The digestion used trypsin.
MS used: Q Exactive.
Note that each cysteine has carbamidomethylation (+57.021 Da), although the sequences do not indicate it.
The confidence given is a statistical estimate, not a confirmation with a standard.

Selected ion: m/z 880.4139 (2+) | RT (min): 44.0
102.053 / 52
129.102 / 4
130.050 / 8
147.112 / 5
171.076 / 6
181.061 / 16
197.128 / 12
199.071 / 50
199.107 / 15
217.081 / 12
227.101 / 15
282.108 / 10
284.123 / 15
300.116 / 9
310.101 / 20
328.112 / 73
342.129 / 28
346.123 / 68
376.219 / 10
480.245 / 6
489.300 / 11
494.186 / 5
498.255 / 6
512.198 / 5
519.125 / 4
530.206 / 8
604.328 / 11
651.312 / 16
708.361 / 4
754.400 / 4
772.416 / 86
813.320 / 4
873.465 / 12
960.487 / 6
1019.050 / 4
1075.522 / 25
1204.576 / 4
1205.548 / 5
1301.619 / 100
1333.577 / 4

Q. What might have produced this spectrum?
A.
1. ESEIPEDSTPADLTQK, 99%

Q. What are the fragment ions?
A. [(147.112, "y1+"), (376.219, "y3+"), (489.300, "y4+"), (604.328, "y5+"), (772.416, "y7+"), (873.465, "y8+"), (1075.522, "y10+"), (1301.619, "y12+"), (651.312, "y12++"), (217.081, "b2+"), (346.123, "b3+"), (129.102, "y1-H2O+"), (754.400, "y7-H2O+"), (199.071, "b2-H2O+"), (328.112, "b3-H2O+"), (102.053, "a1+"), (199.107, "internal-TP"), (227.101, "internal-PE"), (284.123, "internal-PAD"), (342.129, "internal-PED"), (498.255, "internal-PADLT"), (530.206, "internal-PEDST")]

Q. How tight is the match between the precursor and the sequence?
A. Referenced to the computed m/z of 880.4153, the error is -1.5 ppm.

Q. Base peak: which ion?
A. m/z 1301.619 = y12+; the last 12 residues (PEDSTPADLTQK), charge 1+.